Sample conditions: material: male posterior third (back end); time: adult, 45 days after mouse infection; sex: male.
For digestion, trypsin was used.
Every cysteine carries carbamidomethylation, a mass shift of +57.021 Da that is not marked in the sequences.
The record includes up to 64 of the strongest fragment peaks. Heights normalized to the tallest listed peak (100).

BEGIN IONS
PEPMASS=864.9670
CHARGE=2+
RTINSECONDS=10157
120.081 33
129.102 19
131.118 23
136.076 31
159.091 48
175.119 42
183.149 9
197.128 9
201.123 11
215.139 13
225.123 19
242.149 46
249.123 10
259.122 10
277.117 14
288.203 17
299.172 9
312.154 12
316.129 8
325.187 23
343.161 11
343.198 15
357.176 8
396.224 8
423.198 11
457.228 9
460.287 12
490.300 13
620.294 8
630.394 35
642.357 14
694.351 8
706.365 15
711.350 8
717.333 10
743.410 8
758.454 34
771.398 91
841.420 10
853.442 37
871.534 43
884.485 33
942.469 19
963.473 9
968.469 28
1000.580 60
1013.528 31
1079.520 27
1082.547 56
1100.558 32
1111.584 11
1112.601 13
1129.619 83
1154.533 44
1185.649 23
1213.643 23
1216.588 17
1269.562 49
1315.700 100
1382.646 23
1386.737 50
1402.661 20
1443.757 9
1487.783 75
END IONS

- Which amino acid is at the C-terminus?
  Arginine [R].

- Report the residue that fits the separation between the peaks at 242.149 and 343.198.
  Observed difference: 101.049. Matching residue: threonine (T). Residue mass: 101.048.

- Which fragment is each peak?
  175.119: y1 +R
288.203: y2 +L
460.287: y4 +TA
630.394: y6 +GL
758.454: y7 +Q
871.534: y8 +L
1000.580: y9 +E
1129.619: y10 +E
1315.700: y11 +W
1386.737: y12 +A
1487.783: y13 +T
242.149: b2 +LQ
343.198: b3 +T
1112.601: y10-NH3
225.123: b2-NH3
325.187: b3-H2O
396.224: b4-H2O
711.350: b6-H2O
197.128: internal-LT-H2O
215.139: internal-LT
299.172: internal-LQG
316.129: internal-WE
159.091: immonium W

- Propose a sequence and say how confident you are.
  LQTAWEELQGLTALR
Est. probability: 99%
Looks chimeric with: RPSTTVEIESLIDGEDFSETLTR (3+, m/z 865.76): y4 490.300, b6 642.357, b7 771.398, y7 853.442, b8 884.485, y8 968.469, b9 1013.528, b10 1100.558, y10 1154.533, b11 1213.643, y11 1269.562, y12 1382.646